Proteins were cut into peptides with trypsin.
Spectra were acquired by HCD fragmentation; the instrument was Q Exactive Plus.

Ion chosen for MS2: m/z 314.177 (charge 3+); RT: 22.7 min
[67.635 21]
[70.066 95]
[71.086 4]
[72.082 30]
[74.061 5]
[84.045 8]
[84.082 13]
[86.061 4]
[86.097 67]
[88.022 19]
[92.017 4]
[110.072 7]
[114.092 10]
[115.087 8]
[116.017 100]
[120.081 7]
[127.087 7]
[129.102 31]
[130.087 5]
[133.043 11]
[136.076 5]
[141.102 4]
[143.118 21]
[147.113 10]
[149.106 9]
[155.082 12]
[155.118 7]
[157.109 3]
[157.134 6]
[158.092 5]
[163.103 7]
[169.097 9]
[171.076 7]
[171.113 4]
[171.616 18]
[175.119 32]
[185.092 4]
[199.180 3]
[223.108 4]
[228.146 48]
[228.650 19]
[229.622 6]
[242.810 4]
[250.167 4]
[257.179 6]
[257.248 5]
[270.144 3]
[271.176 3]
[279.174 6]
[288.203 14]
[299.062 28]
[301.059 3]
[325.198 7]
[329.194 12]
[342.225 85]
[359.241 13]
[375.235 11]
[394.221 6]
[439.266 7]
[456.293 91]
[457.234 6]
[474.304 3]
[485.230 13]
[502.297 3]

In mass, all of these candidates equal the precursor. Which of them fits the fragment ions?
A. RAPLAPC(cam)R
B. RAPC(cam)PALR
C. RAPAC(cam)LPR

Answer: B
b and y ions matched to peaks: 4 for A, 9 for B and 4 for C.

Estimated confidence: high, 99%
Assigned peaks: 175.119: y(1); 288.203: y(2); 359.241: y(3); 456.293: y(4); 228.650: y(4)^2; 228.146: b(2); 325.198: b(3); 163.103: b(3)^2; 485.230: b(4); 157.109: y(1)-18; 158.092: y(1)-17; 271.176: y(2)-17; 439.266: y(4)-17; 457.234: a(4); 141.102: int AP-28; 169.097: int AP; 70.066: P immonium; 86.097: L/I immonium; 133.043: C(cam) immonium